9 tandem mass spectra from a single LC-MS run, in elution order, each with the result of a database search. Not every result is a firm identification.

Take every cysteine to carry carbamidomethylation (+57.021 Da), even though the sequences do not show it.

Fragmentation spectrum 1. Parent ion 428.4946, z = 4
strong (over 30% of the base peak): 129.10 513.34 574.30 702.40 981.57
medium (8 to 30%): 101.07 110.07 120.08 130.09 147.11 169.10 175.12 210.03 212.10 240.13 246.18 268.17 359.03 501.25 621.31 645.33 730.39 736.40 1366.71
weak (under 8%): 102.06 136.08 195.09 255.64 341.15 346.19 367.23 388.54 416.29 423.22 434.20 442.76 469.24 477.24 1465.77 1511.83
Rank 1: AKKECLPNEKPAVVK
Probability correct: 0.99
Modified residues: only the fixed ones; Matched intensity: 60%; Residues whose order the peaks leave open: A1-K2, K3-L6, N8-K10
Ion assignments: y1-H2O at 129.10; y5 at 513.34; y9 at 981.57; a6 at 702.40; int. PAV at 268.17; y1 at 147.11; y1-NH3 at 130.09; y2 at 246.18; b6 at 730.39; b12 at 1366.71; y13 at 1511.83; y4 at 416.29; int. PNE at 341.15; y8++ at 442.76; int. PAVV at 367.23; immonium E at 102.06; int. PNEK at 469.24

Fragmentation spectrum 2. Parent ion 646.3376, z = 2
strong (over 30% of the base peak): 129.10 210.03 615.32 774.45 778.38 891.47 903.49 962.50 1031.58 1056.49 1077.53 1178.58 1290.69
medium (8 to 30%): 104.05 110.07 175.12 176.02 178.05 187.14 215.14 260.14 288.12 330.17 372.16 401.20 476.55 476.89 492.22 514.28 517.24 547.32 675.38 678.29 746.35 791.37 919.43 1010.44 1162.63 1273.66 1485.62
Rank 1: ITDAIYTHTTR
Probability correct: 0.99
Modified residues: none; Matched intensity: 31%; Residues whose order the peaks leave open: I5-Y6, H8-T10
Ion assignments: y9 at 1077.53; y10 at 1178.58; y7 at 891.47; y8 at 962.50; y5 at 615.32; immonium H at 110.07; b4 at 401.20; y1 at 175.12; int. TDA at 288.12; a2 at 187.14; y4 at 514.28; b2 at 215.14; b3 at 330.17
Further peaks fit a co-eluting peptide: YAHQLADMGER, 2+, precursor 645.80. Ions: b3 at 372.16; y4 at 492.22; y6 at 678.29; y7 at 791.37; y8 at 919.43; y9 at 1056.49

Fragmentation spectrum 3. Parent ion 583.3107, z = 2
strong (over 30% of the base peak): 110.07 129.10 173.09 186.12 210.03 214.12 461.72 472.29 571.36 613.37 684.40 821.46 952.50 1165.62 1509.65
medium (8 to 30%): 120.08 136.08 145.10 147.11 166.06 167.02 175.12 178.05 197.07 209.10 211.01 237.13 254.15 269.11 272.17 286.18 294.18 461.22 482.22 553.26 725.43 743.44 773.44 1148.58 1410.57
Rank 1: NVMHAPIVER
Probability correct: 0.99
Modified residues: none; Matched intensity: 42%; Residues whose order the peaks leave open: N1-V2, P6-E9
Ion assignments: y7 at 821.46; y5 at 613.37; y6 at 684.40; immonium H at 110.07; y8 at 952.50; precursor at 1165.62; a2 at 186.12; b2 at 214.12; y1 at 175.12; b5 at 553.26; b4 at 482.22

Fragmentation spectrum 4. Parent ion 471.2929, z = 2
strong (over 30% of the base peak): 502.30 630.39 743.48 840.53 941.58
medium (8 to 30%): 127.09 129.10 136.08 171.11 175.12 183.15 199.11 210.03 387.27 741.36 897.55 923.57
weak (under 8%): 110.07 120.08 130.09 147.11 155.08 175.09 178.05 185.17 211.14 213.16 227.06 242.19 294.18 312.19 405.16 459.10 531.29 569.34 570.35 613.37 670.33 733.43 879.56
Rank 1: TPLKDVLR
Probability correct: 0.99
Modified residues: none; Matched intensity: 72%; Residues whose order the peaks leave open: V6-L7
Ion assignments: y7 at 840.53; y5 at 630.39; y6 at 743.48; precursor at 941.58; y4 at 502.30; a2 at 171.11; y1 at 175.12; y3 at 387.27; b2 at 199.11; int. PL-CO at 183.15; int. PL at 211.14; b3-H2O at 294.18; b3 at 312.19; int. LK at 242.19; int. VL at 213.16; int. VL-CO at 185.17

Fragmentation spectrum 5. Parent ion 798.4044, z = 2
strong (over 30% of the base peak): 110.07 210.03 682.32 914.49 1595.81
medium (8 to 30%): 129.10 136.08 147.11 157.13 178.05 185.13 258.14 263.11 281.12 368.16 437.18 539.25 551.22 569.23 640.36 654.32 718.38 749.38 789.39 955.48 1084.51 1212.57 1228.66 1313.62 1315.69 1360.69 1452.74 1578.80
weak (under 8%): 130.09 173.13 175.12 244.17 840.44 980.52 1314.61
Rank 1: (ac)-THSSNIPVSDQLQK
Probability correct: 0.99
Modified residues: acetylation on the N-terminus; Matched intensity: 62%; Residues whose order the peaks leave open: S4-N5, P7-V8, S9-Q13
Ion assignments: y8 at 914.49; precursor at 1595.81; b6 at 682.32; immonium H at 110.07; b5 at 569.23; y12 at 1315.69; y6 at 718.38; b2 at 281.12; y11 at 1228.66; b3 at 368.16; y1-H2O at 129.10; y13 at 1452.74; b5-H2O at 551.22; y1 at 147.11; b2-H2O at 263.11; a6 at 654.32; precursor-H2O++ at 789.39; b4-H2O at 437.18; y2-NH3 at 258.14; y1-NH3 at 130.09

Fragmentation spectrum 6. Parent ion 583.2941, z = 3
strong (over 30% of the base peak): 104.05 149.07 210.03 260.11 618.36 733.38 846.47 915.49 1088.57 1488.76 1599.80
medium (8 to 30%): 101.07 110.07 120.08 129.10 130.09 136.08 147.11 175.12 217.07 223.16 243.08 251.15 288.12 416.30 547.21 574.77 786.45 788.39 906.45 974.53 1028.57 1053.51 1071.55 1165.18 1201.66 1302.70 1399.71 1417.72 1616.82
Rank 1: MQADTINQIDSDRIK
Probability correct: 0.99
Modified residues: none; Matched intensity: 70%; Residues whose order the peaks leave open: S11-D12, R13-I14
Ion assignments: immonium M at 104.05; y6 at 733.38; y9 at 1088.57; y13 at 1488.76; y7 at 846.47; y14-NH3 at 1599.80; b2 at 260.11; y5 at 618.36; y1-H2O at 129.10; y11 at 1302.70; y9-NH3 at 1071.55; y1 at 147.11; y10 at 1201.66; int. ADT at 288.12; y8 at 974.53; y12 at 1417.72; y14 at 1616.82; b2-NH3 at 243.08; y3 at 416.30; immonium Q at 101.07; b5 at 547.21; y12-H2O at 1399.71; y1-NH3 at 130.09

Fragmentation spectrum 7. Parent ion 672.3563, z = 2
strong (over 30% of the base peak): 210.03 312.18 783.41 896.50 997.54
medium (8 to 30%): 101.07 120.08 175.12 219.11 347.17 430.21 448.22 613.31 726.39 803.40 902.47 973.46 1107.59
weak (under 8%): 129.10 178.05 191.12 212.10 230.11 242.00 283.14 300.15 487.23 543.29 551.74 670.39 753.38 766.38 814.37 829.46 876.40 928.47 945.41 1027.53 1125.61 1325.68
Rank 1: FAQTIGISVDHR
Probability correct: 0.99
Modified residues: none; Matched intensity: 71%; Residues whose order the peaks leave open: F1-A2, S8-D10
Ion assignments: y7 at 783.41; y2 at 312.18; y9 at 997.54; y8 at 896.50; y5 at 613.31; immonium Q at 101.07; b4-H2O at 430.21; y10-H2O at 1107.59; immonium F at 120.08; y1 at 175.12; y6 at 726.39; b4 at 448.22; b3 at 347.17; b2 at 219.11; int. QT-H2O at 212.10; a2 at 191.12; y7-NH3 at 766.38; b5-H2O at 543.29; int. QT at 230.11

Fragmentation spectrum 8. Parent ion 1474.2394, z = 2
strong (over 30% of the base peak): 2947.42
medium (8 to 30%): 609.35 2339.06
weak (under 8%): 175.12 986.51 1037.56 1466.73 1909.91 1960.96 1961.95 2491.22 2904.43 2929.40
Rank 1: (ac)-ATLERPIVDNVFTGAGYDYVDPSLHR
Probability correct: 0.60
Next best: something unlisted - 0.40
Ion assignments: y5 at 609.35; b9 at 1037.56; y8 at 986.51; b18 at 1961.95; y1 at 175.12; y22 at 2491.22

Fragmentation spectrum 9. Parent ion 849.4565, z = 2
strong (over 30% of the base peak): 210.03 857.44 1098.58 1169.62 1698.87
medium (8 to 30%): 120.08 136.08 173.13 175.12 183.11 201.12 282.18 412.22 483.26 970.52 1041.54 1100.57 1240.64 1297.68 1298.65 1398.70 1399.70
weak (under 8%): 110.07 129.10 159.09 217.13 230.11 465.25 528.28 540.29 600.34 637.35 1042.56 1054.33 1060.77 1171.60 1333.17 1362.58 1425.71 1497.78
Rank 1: VTVTGAAGAIGYAMLFR
Probability correct: 0.99
Modified residues: none; Matched intensity: 66%; Residues whose order the peaks leave open: V1-T2, G11-Y12, A13-F16
Ion assignments: y10 at 1098.58; y7 at 857.44; y11 at 1169.62; y13 at 1297.68; y8 at 970.52; b2 at 201.12; y14 isotope at 1399.70; y14 at 1398.70; immonium F at 120.08; y12 at 1240.64; y9 at 1041.54; b3-H2O at 282.18; b2-H2O at 183.11; immonium Y at 136.08; y1 at 175.12; a2 at 173.13; y5 at 637.35; int. TGA at 230.11; y15 at 1497.78; b7 at 600.34

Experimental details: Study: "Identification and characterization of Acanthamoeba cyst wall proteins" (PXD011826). The specimen is from Acanthamoeba castellanii str. Neff. Sample details: strain: Neff; material: purified mature cyst walls. Protease for the digest: trypsin.